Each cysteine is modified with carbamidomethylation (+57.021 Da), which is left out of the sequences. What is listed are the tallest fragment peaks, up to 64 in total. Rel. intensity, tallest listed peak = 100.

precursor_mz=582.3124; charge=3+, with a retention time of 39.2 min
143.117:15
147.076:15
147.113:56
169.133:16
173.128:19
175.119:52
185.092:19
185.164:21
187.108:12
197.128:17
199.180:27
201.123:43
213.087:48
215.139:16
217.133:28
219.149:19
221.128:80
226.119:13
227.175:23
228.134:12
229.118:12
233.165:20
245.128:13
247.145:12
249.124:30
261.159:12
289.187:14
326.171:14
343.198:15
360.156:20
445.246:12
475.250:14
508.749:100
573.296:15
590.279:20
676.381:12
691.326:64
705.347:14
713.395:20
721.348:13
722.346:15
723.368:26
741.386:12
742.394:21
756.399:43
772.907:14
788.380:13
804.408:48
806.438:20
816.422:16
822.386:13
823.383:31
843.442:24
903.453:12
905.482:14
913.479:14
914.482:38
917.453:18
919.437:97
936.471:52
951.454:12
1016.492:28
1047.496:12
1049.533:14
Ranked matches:
1. LSVFAEVDKPVSPSNR (prob. 90%)
Mods: none; Molecular formula: C77H125N21O25; Theoretical neutral mass: 1743.9155 Da; Cleavages seen: 5 of 15; Neutral mass: 1743.915 Da
What each peak is: a2 (173.13) | y1 (175.12) | b2 (201.12) | y13++ (723.37) | y7 (756.40) | y14++ (772.91) | y15++ (816.42)

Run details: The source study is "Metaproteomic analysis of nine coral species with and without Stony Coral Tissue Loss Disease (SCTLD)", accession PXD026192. Sample conditions: organism: Meandrina meandrites; material: coral nubbin (tissue with skeleton). Digestion enzyme: trypsin. MS used: Orbitrap Fusion Lumos.